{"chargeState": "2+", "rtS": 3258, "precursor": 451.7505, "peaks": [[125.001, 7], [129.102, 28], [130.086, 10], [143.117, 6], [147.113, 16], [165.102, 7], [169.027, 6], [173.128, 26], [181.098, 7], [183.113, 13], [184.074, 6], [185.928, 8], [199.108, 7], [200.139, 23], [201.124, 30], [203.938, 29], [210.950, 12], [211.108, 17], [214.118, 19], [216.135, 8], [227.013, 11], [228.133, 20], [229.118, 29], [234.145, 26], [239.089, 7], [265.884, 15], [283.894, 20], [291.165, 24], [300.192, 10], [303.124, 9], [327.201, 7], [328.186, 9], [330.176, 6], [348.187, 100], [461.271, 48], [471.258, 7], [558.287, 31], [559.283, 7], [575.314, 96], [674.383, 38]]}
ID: IDVNKEGK
Certainty: 60%
Alternative assignments: something else (40%)
Matched peaks:
y1-18: 129.102
y1-17: 130.086
y1: 147.113
a2: 201.124
b2-18: 211.108
int(VN): 214.118
b2: 229.118
a3: 300.192
b3: 328.186
y4: 461.271
int(VNKE): 471.258
y5-17: 558.287
y5: 575.314
y6: 674.383

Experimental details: Protease: trypsin. Instrument used: Q Exactive HF.